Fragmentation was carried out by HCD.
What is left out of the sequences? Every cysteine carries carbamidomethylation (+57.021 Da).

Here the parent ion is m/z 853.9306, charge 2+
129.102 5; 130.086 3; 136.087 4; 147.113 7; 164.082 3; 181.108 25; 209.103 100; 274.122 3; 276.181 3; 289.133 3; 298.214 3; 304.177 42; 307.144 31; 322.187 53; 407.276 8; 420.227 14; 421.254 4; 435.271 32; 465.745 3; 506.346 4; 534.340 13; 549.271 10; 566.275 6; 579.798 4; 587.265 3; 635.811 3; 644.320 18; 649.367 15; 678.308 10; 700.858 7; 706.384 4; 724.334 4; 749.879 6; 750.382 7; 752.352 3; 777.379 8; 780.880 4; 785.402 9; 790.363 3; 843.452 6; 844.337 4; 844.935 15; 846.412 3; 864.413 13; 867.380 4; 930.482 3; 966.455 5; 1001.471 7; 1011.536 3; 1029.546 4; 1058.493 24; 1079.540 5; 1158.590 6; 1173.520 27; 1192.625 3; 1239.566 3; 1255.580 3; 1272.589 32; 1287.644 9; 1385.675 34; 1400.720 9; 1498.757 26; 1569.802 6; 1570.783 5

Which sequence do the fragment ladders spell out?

Precursor neutral mass is 1705.847 Da (m/z 853.9306, charge state 2+).

Start at 19.018 (water plus a proton) and follow the y series from the C-terminus:
y1 147.113: +128.095 = K
y2 307.144: +160.031 = C(+57.02)
y3 420.227: +113.083 = L/I
y4 549.271: +129.044 = E
y5 678.308: +129.037 = E
y6 777.379: +99.071 = V
y7 864.413: +87.034 = S
y8 1001.471: +137.058 = H
y9 1058.493: +57.022 = G
y10 1173.520: +115.027 = D
y11 1272.589: +99.069 = V
y12 1385.675: +113.086 = L/I
y13 1498.757: +113.082 = L/I
y14 1569.802: +71.045 = A
Last y -> MH+ (whole peptide): 137.05 = H

b series, N-terminal end first, starting from the mass of a proton (1.007):
b2 209.103: +208.096 = maybe A + H; order not shown
b3 322.187: +113.084 = L/I
b4 435.271: +113.084 = L/I
b5 534.340: +99.069 = V
b6 649.367: +115.027 = D
b7 706.384: +57.017 = G
b8 843.452: +137.068 = H
b9 930.482: +87.030 = S
b10 1029.546: +99.064 = V
b11 1158.590: +129.044 = E
b12 1287.644: +129.054 = E
b13 1400.720: +113.076 = L/I
Gap between the last b ion and the whole peptide (MH+, less water): 288.12 = maybe C(+57.02) + K; order not shown

The peptide that matches is HAIIVDGHSVEELCK, with a calculated mass of 1705.846 Da. These steps cannot tell L from I.

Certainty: 0.99
What each peak is: 209.10 (b2), 322.19 (b3), 304.18 (b3-H2O), 1385.68 (y12), 435.27 (b4), 1272.59 (y11), 307.14 (y2), 1173.52 (y10), 1498.76 (y13), 181.11 (a2), 1058.49 (y9), 644.32 (b12 2+), 649.37 (b6), 420.23 (y3), 534.34 (b5), 864.41 (y7), 678.31 (y5), 549.27 (y4), 785.40 (y14 2+), 1400.72 (b13), 1287.64 (b12), 407.28 (a4), 777.38 (y6), 700.86 (b13 2+), 1001.47 (y8), 750.38 (y13 2+ isotope), 147.11 (y1), 843.45 (b8), 749.88 (y13 2+), 1569.80 (y14), 1158.59 (b11), 129.10 (y1-H2O), 579.80 (b11 2+), 1029.55 (b10), 506.35 (a5), 706.38 (b7), 780.88 (b14 2+), 298.21 (int AII), 130.09 (y1-NH3), 465.75 (b9 2+), 289.13 (y2-H2O), 587.27 (y10 2+), 1011.54 (b10-H2O), 274.12 (int LC), 930.48 (b9)